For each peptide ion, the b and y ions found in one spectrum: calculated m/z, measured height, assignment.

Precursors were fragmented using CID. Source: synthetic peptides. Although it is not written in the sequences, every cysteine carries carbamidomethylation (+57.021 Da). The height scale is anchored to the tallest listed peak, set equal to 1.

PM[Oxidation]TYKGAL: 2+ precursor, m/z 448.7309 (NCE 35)
Mz: 132.102 int: 0.04 label: y(1)
Mz: 203.139 int: 0.06 label: y(2)
Mz: 245.095 int: 0.48 label: b(2)
Mz: 260.160 int: 0.04 label: y(3)
Mz: 319.154 int: 0.06 label: b(5) 2+
Mz: 346.143 int: 0.12 label: b(3)
Mz: 383.184 int: 0.60 label: b(7) 2+
Mz: 388.255 int: 0.12 label: y(4)
Mz: 400.205 int: 0.06 label: y(7) 2+
Mz: 509.206 int: 0.15 label: b(4)
Mz: 551.319 int: 0.17 label: y(5)
Mz: 637.301 int: 0.23 label: b(5)
Mz: 652.366 int: 1.00 label: y(6)
Mz: 694.323 int: 0.04 label: b(6)
Mz: 765.360 int: 0.17 label: b(7)
Mz: 799.402 int: 0.25 label: y(7)

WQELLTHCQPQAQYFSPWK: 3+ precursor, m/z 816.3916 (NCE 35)
Mz: 315.145 int: 0.09 label: b(2)
Mz: 333.192 int: 0.01 label: y(2)
Mz: 414.208 int: 0.01 label: y(6) 2+
Mz: 430.245 int: 0.12 label: y(3)
Mz: 444.188 int: 0.06 label: b(3)
Mz: 454.735 int: 0.02 label: b(7) 2+
Mz: 478.237 int: 0.03 label: y(7) 2+
Mz: 513.756 int: 0.02 label: y(8) 2+
Mz: 517.277 int: 0.11 label: y(4)
Mz: 534.750 int: 0.03 label: b(8) 2+
Mz: 557.272 int: 0.06 label: b(4)
Mz: 577.785 int: 0.01 label: y(9) 2+
Mz: 598.779 int: 0.07 label: b(9) 2+
Mz: 626.311 int: 0.50 label: y(10) 2+
Mz: 647.306 int: 0.04 label: b(10) 2+
Mz: 664.345 int: 0.17 label: y(5)
Mz: 670.356 int: 0.10 label: b(5)
Mz: 690.341 int: 0.05 label: y(11) 2+
Mz: 711.335 int: 0.16 label: b(11) 2+
Mz: 746.854 int: 0.19 label: b(12) 2+
Mz: 770.356 int: 0.11 label: y(12) 2+
Mz: 771.404 int: 0.09 label: b(6)
Mz: 827.409 int: 0.15 label: y(6)
Mz: 838.886 int: 0.05 label: y(13) 2+
Mz: 889.409 int: 0.19 label: y(14) 2+
Mz: 892.415 int: 0.12 label: b(14) 2+
Mz: 908.462 int: 0.03 label: b(7)
Mz: 945.951 int: 0.15 label: y(15) 2+
Mz: 955.467 int: 0.12 label: y(7)
Mz: 965.949 int: 0.11 label: b(15) 2+
Mz: 1002.493 int: 0.29 label: y(16) 2+
Mz: 1009.465 int: 0.10 label: b(16) 2+
Mz: 1026.504 int: 0.24 label: y(8)
Mz: 1057.991 int: 0.07 label: b(17) 2+
Mz: 1067.015 int: 1.00 label: y(17) 2+
Mz: 1068.493 int: 0.05 label: b(8)
Mz: 1131.044 int: 0.10 label: y(18) 2+
Mz: 1151.031 int: 0.09 label: b(18) 2+
Mz: 1154.563 int: 0.04 label: y(9)
Mz: 1196.552 int: 0.28 label: b(9)
Mz: 1251.616 int: 0.24 label: y(10)

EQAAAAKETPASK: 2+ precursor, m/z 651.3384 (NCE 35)
Mz: 402.235 int: 0.83 label: y(4)
Mz: 503.282 int: 0.50 label: y(5)
Mz: 522.788 int: 0.83 label: y(11) 2+
Mz: 542.257 int: 0.33 label: b(6)
Mz: 578.286 int: 0.50 label: b(12) 2+
Mz: 586.817 int: 0.67 label: y(12) 2+
Mz: 670.352 int: 0.17 label: b(7)
Mz: 760.420 int: 0.83 label: y(7)
Mz: 831.457 int: 1.00 label: y(8)
Mz: 900.442 int: 0.67 label: b(9)
Mz: 902.494 int: 0.83 label: y(9)
Mz: 973.531 int: 0.83 label: y(10)
Mz: 1044.568 int: 1.00 label: y(11)
Mz: 1155.564 int: 0.17 label: b(12)

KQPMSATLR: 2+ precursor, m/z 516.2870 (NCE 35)
Mz: 257.161 int: 0.08 label: b(2)
Mz: 288.203 int: 0.02 label: y(2)
Mz: 339.684 int: 0.06 label: y(6) 2+
Mz: 388.210 int: 0.02 label: y(7) 2+
Mz: 389.251 int: 0.06 label: y(3)
Mz: 452.239 int: 0.07 label: y(8) 2+
Mz: 460.288 int: 0.04 label: y(4)
Mz: 547.320 int: 0.06 label: y(5)
Mz: 678.360 int: 0.03 label: y(6)
Mz: 775.413 int: 1.00 label: y(7)
Mz: 903.472 int: 0.17 label: y(8)

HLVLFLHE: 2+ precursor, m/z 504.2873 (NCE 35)
Mz: 251.150 int: 0.63 label: b(2)
Mz: 285.119 int: 0.24 label: y(2)
Mz: 329.682 int: 0.03 label: y(5) 2+
Mz: 350.219 int: 0.12 label: b(3)
Mz: 398.203 int: 0.09 label: y(3)
Mz: 430.761 int: 1.00 label: b(7) 2+
Mz: 435.758 int: 0.02 label: y(7) 2+
Mz: 463.303 int: 0.10 label: b(4)
Mz: 545.272 int: 0.10 label: y(4)
Mz: 610.371 int: 0.14 label: b(5)
Mz: 658.356 int: 0.27 label: y(5)
Mz: 723.455 int: 0.43 label: b(6)
Mz: 757.424 int: 0.92 label: y(6)
Mz: 870.508 int: 0.20 label: y(7)

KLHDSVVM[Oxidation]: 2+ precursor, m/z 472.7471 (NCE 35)
Mz: 166.053 int: 0.50 label: y(1)
Mz: 242.186 int: 0.07 label: b(2)
Mz: 265.122 int: 0.47 label: y(2)
Mz: 340.690 int: 0.03 label: b(6) 2+
Mz: 364.190 int: 0.04 label: y(3)
Mz: 379.245 int: 0.26 label: b(3)
Mz: 390.224 int: 0.30 label: b(7) 2+
Mz: 408.700 int: 0.08 label: y(7) 2+
Mz: 451.222 int: 0.12 label: y(4)
Mz: 494.272 int: 0.14 label: b(4)
Mz: 566.249 int: 0.14 label: y(5)
Mz: 581.304 int: 0.04 label: b(5)
Mz: 680.373 int: 0.44 label: b(6)
Mz: 703.308 int: 0.16 label: y(6)
Mz: 779.441 int: 1.00 label: b(7)
Mz: 816.392 int: 0.05 label: y(7)

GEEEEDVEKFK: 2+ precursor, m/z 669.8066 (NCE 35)
Mz: 294.181 int: 0.25 label: y(2)
Mz: 316.114 int: 0.12 label: b(3)
Mz: 383.211 int: 0.02 label: y(6) 2+
Mz: 422.276 int: 0.38 label: y(3)
Mz: 445.157 int: 0.10 label: b(4)
Mz: 447.732 int: 0.02 label: y(7) 2+
Mz: 512.253 int: 0.20 label: y(8) 2+
Mz: 523.220 int: 0.04 label: b(9) 2+
Mz: 551.319 int: 0.33 label: y(4)
Mz: 574.199 int: 0.11 label: b(5)
Mz: 576.775 int: 1.00 label: y(9) 2+
Mz: 596.754 int: 0.02 label: b(10) 2+
Mz: 641.296 int: 0.13 label: y(10) 2+
Mz: 650.387 int: 0.55 label: y(5)
Mz: 689.226 int: 0.10 label: b(6)
Mz: 765.414 int: 0.58 label: y(6)
Mz: 788.294 int: 0.20 label: b(7)
Mz: 894.457 int: 0.65 label: y(7)
Mz: 917.337 int: 0.23 label: b(8)
Mz: 1023.499 int: 0.44 label: y(8)
Mz: 1045.432 int: 0.06 label: b(9)
Mz: 1152.542 int: 0.20 label: y(9)
Mz: 1192.500 int: 0.28 label: b(10)

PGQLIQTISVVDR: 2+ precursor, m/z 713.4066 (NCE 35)
Mz: 283.140 int: 0.23 label: b(3)
Mz: 290.146 int: 0.04 label: y(2)
Mz: 389.214 int: 0.14 label: y(3)
Mz: 396.224 int: 0.28 label: b(4)
Mz: 488.283 int: 0.08 label: y(4)
Mz: 509.308 int: 0.28 label: b(5)
Mz: 515.798 int: 0.02 label: y(9) 2+
Mz: 572.340 int: 0.02 label: y(10) 2+
Mz: 575.315 int: 0.42 label: y(5)
Mz: 636.370 int: 0.03 label: y(11) 2+
Mz: 637.367 int: 0.19 label: b(6)
Mz: 664.880 int: 0.02 label: y(12) 2+
Mz: 688.399 int: 0.22 label: y(6)
Mz: 738.414 int: 0.05 label: b(7)
Mz: 789.446 int: 0.45 label: y(7)
Mz: 851.499 int: 0.08 label: b(8)
Mz: 917.505 int: 1.00 label: y(8)
Mz: 938.531 int: 0.03 label: b(9)
Mz: 1030.589 int: 0.51 label: y(9)
Mz: 1037.599 int: 0.03 label: b(10)
Mz: 1136.667 int: 0.04 label: b(11)
Mz: 1143.673 int: 0.18 label: y(10)
Mz: 1251.694 int: 0.10 label: b(12)
Mz: 1328.753 int: 0.04 label: y(12)

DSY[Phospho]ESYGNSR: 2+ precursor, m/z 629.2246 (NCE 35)
Mz: 203.066 int: 0.03 label: b(2)
Mz: 262.151 int: 0.13 label: y(2)
Mz: 376.194 int: 0.13 label: y(3)
Mz: 433.215 int: 1.00 label: y(4)
Mz: 446.096 int: 0.14 label: b(3)
Mz: 528.195 int: 0.23 label: y(8) 2+
Mz: 571.711 int: 0.10 label: y(9) 2+
Mz: 575.138 int: 0.46 label: b(4)
Mz: 596.279 int: 0.65 label: y(5)
Mz: 662.171 int: 0.16 label: b(5)
Mz: 683.311 int: 0.86 label: y(6)
Mz: 812.353 int: 0.55 label: y(7)
Mz: 825.234 int: 0.13 label: b(6)
Mz: 882.255 int: 0.06 label: b(7)
Mz: 996.298 int: 0.11 label: b(8)
Mz: 1055.383 int: 0.25 label: y(8)
Mz: 1083.330 int: 0.05 label: b(9)

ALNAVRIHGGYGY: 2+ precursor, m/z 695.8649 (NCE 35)
Mz: 239.103 int: 0.02 label: y(2)
Mz: 299.171 int: 0.02 label: b(3)
Mz: 370.208 int: 0.04 label: b(4)
Mz: 402.166 int: 0.04 label: y(3)
Mz: 438.264 int: 0.04 label: b(8) 2+
Mz: 459.187 int: 0.02 label: y(4)
Mz: 466.775 int: 0.06 label: b(9) 2+
Mz: 469.277 int: 0.02 label: b(5)
Mz: 495.286 int: 0.15 label: b(10) 2+
Mz: 511.264 int: 0.02 label: y(9) 2+
Mz: 516.209 int: 0.07 label: y(5)
Mz: 546.783 int: 0.02 label: y(10) 2+
Mz: 576.817 int: 0.37 label: b(11) 2+
Mz: 603.804 int: 0.22 label: y(11) 2+
Mz: 605.328 int: 1.00 label: b(12) 2+
Mz: 625.378 int: 0.13 label: b(6)
Mz: 653.268 int: 0.18 label: y(6)
Mz: 660.346 int: 0.11 label: y(12) 2+
Mz: 738.462 int: 0.19 label: b(7)
Mz: 766.352 int: 0.05 label: y(7)
Mz: 875.521 int: 0.46 label: b(8)
Mz: 922.453 int: 0.15 label: y(8)
Mz: 932.542 int: 0.09 label: b(9)
Mz: 989.564 int: 0.04 label: b(10)
Mz: 1021.521 int: 0.09 label: y(9)
Mz: 1092.558 int: 0.04 label: y(10)
Mz: 1206.601 int: 0.04 label: y(11)
Mz: 1209.649 int: 0.03 label: b(12)

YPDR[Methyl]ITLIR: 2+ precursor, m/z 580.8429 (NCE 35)
Mz: 175.119 int: 0.13 label: y(1)
Mz: 261.123 int: 0.03 label: b(2)
Mz: 288.203 int: 0.04 label: y(2)
Mz: 376.150 int: 0.03 label: b(3)
Mz: 380.703 int: 0.01 label: b(6) 2+
Mz: 393.271 int: 1.00 label: y(6) 2+
Mz: 401.287 int: 0.05 label: y(3)
Mz: 437.245 int: 0.04 label: b(7) 2+
Mz: 450.785 int: 0.16 label: y(7) 2+
Mz: 493.787 int: 0.01 label: b(8) 2+
Mz: 499.311 int: 0.06 label: y(8) 2+
Mz: 502.335 int: 0.13 label: y(4)
Mz: 546.267 int: 0.04 label: b(4)
Mz: 615.419 int: 0.17 label: y(5)
Mz: 659.351 int: 0.03 label: b(5)
Mz: 760.399 int: 0.03 label: b(6)
Mz: 873.483 int: 0.15 label: b(7)
Mz: 986.567 int: 0.47 label: b(8)

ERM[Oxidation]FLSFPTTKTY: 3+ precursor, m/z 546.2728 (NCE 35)
Mz: 182.081 int: 0.04 label: y(1)
Mz: 283.129 int: 0.03 label: y(2)
Mz: 347.173 int: 0.10 label: b(5) 2+
Mz: 355.690 int: 1.00 label: y(6) 2+
Mz: 390.689 int: 0.04 label: b(6) 2+
Mz: 411.224 int: 0.02 label: y(3)
Mz: 429.224 int: 0.18 label: y(7) 2+
Mz: 464.223 int: 0.84 label: b(7) 2+
Mz: 472.740 int: 0.03 label: y(8) 2+
Mz: 512.271 int: 0.08 label: y(4)
Mz: 529.282 int: 0.02 label: y(9) 2+
Mz: 563.273 int: 0.02 label: b(9) 2+
Mz: 580.255 int: 0.01 label: b(4)
Mz: 613.319 int: 0.09 label: y(5)
Mz: 677.845 int: 0.06 label: b(11) 2+
Mz: 693.339 int: 0.13 label: b(5)
Mz: 710.372 int: 0.75 label: y(6)
Mz: 728.369 int: 0.22 label: b(12) 2+
Mz: 780.371 int: 0.12 label: b(6)
Mz: 857.440 int: 0.03 label: y(7)
Mz: 927.439 int: 0.40 label: b(7)
Mz: 944.472 int: 0.03 label: y(8)